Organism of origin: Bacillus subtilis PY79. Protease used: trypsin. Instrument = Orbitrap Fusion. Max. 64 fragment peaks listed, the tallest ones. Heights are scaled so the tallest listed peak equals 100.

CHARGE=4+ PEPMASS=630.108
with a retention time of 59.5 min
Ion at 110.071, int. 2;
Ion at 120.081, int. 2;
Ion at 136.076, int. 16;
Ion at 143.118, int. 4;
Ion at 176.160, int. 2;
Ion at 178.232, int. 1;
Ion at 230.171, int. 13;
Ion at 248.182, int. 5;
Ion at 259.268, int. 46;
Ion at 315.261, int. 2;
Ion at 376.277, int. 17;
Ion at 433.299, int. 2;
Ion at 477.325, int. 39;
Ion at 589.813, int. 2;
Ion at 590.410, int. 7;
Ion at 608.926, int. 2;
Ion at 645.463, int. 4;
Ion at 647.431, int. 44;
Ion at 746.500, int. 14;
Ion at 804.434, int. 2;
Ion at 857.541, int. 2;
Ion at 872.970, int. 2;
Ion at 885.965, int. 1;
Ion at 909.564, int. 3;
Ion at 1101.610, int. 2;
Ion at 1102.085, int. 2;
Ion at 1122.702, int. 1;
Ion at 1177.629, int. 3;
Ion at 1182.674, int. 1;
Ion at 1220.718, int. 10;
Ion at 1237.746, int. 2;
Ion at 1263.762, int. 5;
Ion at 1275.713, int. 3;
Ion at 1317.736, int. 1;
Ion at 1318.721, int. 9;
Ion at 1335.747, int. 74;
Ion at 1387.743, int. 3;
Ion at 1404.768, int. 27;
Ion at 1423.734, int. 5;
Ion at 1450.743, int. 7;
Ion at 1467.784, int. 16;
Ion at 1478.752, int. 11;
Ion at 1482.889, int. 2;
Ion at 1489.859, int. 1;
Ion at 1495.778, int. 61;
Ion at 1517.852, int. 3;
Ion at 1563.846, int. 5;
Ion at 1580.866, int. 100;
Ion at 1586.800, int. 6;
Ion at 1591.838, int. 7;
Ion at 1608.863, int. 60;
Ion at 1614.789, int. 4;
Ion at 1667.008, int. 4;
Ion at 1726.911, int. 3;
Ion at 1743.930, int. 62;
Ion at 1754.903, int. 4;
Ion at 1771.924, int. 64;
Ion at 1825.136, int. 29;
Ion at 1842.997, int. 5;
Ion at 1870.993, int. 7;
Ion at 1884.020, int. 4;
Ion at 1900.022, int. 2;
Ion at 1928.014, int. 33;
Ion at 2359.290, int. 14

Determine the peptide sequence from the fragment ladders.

Charge 4+ and m/z 630.108 put the neutral mass of the precursor at 2516.403 Da.

The y-ion series, read from the C-terminus, with a start of 19.018 (water plus a proton):
y1 376.277: +357.259 = K(+229.16)
y2 477.325: +101.048 = T
y3 590.410: +113.085 = L/I
y4 647.431: +57.021 = G
y5 746.500: +99.069 = V
y6 909.564: +163.064 = Y
y8 1182.674: +273.110 = a gap (could be C(+57.02) + L/I, or S + W, in either order)
Intact peptide (MH+) less the final y ion: 1334.74 = an unresolved gap

In the b series, reading runs from the N-terminus and begins at a proton (1.007):
b 1220.718: +1219.711 = an unresolved gap
b 1335.747: +115.029 = D
b 1495.778: +160.031 = C(+57.02)
b 1608.863: +113.085 = L/I
b 1771.924: +163.061 = Y
b 1870.993: +99.069 = V
b 1928.014: +57.021 = G
MH+ less water exceeds the last b ion by 571.39, corresponding to an unresolved gap

The steps fix [gap 1219.711]DC[Carbamidomethyl]LYVGLTK[TMT6plex], where a mass stands for residues that they leave open. L = Leu or Ile.

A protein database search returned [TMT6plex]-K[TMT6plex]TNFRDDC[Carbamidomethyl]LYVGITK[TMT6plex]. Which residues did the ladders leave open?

Gap 1219.711 -> [TMT6plex]-K[TMT6plex]TNFRD (1219.708)
Whole peptide: calculated 2516.403 Da, measured 2516.403.

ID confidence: firm, 99%
Fragment ions: {"376.28": "y1", "477.33": "y2", "590.41": "y3", "647.43": "y4", "746.50": "y5", "909.56": "y6", "1182.67": "y8", "1220.72": "b6", "1335.75": "b7", "1495.78": "b8", "1608.86": "b9", "1771.92": "b10", "1870.99": "b11", "1928.01": "b12", "1317.74": "b7-18", "1318.72": "b7-17", "1478.75": "b8-17", "1591.84": "b9-17", "1754.90": "b10-17", "1467.78": "a8", "1580.87": "a9", "1743.93": "a10", "1843.00": "a11", "1900.02": "a12", "120.08": "imm. F", "136.08": "imm. Y", "230.17": "tag ion"}